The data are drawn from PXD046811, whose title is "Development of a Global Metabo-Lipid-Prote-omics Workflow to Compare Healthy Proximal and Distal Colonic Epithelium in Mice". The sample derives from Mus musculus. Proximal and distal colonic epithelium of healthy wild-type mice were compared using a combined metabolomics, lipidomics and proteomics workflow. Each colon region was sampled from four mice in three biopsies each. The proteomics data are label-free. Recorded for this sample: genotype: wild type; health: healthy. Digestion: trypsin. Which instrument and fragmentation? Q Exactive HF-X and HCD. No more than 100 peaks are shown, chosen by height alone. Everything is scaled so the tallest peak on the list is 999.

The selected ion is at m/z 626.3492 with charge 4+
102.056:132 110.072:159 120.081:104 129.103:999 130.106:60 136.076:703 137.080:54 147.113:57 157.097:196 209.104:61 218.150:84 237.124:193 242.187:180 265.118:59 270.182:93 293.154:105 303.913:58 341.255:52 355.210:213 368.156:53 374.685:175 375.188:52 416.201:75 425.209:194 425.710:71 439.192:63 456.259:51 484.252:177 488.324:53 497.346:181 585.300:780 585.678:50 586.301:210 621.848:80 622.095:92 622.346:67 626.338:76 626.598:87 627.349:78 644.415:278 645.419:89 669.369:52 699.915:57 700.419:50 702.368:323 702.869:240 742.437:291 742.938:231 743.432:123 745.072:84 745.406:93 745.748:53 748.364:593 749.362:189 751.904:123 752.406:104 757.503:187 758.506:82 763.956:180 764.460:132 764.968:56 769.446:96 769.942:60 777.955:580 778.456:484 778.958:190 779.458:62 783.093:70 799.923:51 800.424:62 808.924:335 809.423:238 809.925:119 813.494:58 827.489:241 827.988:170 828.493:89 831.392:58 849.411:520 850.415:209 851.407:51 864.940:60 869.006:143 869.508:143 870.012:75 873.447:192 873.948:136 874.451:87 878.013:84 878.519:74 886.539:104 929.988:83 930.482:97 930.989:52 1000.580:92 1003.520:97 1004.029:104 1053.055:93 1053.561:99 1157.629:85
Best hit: GVLKVFLENVIRDAVTYTEHAK (0.99)
Mods: none; Molecular formula: C114H184N30O33; Calculated monoisotopic mass: 2501.3642 Da; Precursor mass error: +1.4 ppm; Intensity explained: 91%; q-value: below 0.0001; Observed mass: 2501.368 Da; Order taken from the database: G1-V2, I11-D13
Matched peaks:
imm. E	102.06
imm. H	110.07
imm. F	120.08
a2	129.10
a2 iso1	130.11
imm. Y	136.08
imm. Y iso1	137.08
y1	147.11
b2	157.10
internal HA	209.10
y2	218.15
internal TY-CO	237.12
a3	242.19
internal TY	265.12
b3	270.18
y5++	293.15
internal VLK	341.26
y3	355.21
internal TEH	368.16
y6++	374.69
y6++ iso1	375.19
y7-H2O++	416.20
y7++	425.21
y7++ iso1	425.71
internal TEHA	439.19
internal IRDA	456.26
y4	484.25
internal LKVF	488.32
b5	497.35
y5	585.30
b16+++	585.68
y5 iso1	586.30
precursor-H2O++++	621.85
precursor-NH3++++	622.10
precursor-NH3++++ iso1	622.35
b6	644.42
b6 iso1	645.42
y12++	702.37
y12++ iso1	702.87
b13++	742.44
b13++ iso1	742.94
y19+++	745.07
y19+++ iso1	745.41
y6	748.36
y6 iso1	749.36
y13++	751.90
y13++ iso1	752.41
b7	757.50
b7 iso1	758.51
b14-NH3++	769.45
b14-NH3++ iso1	769.94
b14++	777.96
b14++ iso1	778.46
b14++ iso2	778.96
b14++ iso3	779.46
y14-H2O++	799.92
y14-H2O++ iso1	800.42
y14++	808.92
y14++ iso1	809.42
y14++ iso2	809.93
b15++	827.49
b15++ iso1	827.99
b15++ iso2	828.49
y7	849.41
y7 iso1	850.42
y15-NH3++	864.94
b16-H2O++	869.01
b16-H2O++ iso1	869.51
b16-H2O++ iso2	870.01
y15++	873.45
y15++ iso1	873.95
y15++ iso2	874.45
b16++	878.01
b16++ iso1	878.52
b8	886.54
y16++	929.99
y16++ iso1	930.48
y16++ iso2	930.99
b9	1000.58
y17++	1003.52
y17++ iso1	1004.03
y18++	1053.06
y18++ iso1	1053.56